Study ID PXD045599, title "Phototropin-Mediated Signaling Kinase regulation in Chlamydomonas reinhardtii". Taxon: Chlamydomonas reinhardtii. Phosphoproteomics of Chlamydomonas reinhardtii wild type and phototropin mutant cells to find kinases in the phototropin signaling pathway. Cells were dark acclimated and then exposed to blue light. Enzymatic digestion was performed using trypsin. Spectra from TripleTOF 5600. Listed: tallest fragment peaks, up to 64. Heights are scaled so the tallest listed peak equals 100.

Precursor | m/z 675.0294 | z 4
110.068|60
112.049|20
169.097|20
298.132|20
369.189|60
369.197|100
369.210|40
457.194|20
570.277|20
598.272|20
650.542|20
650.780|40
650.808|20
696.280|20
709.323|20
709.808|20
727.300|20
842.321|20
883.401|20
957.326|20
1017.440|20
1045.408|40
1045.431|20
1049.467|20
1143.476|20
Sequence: RAS(+79.97)GAGDFDGEHPAEAAGGHDGADHGR
ID confidence: 0.60
Observed mass: 2696.088 Da
Explained peaks: y6-NH3(2+) (298.132), y3 (369.197), prec-H3PO4(4+) (650.542), y15(2+) (709.323), y7 (727.300), b8 (842.321), b11-H3PO4 (1045.431), y11 (1049.467), y24-NH3(2+) (1143.476)